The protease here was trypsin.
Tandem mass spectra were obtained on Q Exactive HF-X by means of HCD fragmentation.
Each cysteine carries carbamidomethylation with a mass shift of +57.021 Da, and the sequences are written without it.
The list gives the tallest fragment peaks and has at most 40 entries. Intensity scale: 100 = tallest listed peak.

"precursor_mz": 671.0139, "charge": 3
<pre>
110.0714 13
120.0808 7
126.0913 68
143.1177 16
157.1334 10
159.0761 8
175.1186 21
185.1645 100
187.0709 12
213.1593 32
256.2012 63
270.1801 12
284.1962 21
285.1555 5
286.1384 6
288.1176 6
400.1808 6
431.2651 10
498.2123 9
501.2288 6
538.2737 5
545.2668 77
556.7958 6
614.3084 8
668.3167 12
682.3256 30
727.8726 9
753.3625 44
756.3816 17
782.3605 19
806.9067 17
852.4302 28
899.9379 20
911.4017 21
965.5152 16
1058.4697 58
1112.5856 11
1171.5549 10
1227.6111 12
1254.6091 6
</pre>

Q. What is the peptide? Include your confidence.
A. LVGETGGK[+42.0106]DFLVAHPSADR
Reliability: very strong

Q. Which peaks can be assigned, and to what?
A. 110.0714 imm(H), 120.0808 imm(F), 126.0913 imm(K(ac)-NH3), 143.1177 imm(K(ac)), 159.0761 internal-TG, 175.1186 y1, 185.1645 a2, 187.0709 internal-GE, 213.1593 b2, 270.1801 b3, 284.1962 internal-LVA, 285.1555 internal-GGK[+42.0106], 286.1384 internal-K[+42.0106]D, 288.1176 internal-GET, 400.1808 internal-GGK[+42.0106]D, 431.2651 internal-FLVA, 545.2668 y5, 556.7958 y10²⁺, 614.3084 b7, 682.3256 y6, 727.8726 y13²⁺, 753.3625 y7, 756.3816 y14²⁺, 806.9067 y15²⁺, 852.4302 y8, 899.9379 y17²⁺, 965.5152 y9, 1112.5856 y10, 1227.6111 y11

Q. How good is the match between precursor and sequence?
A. The mass error is +1.4 ppm, as the calculated m/z is 671.0130.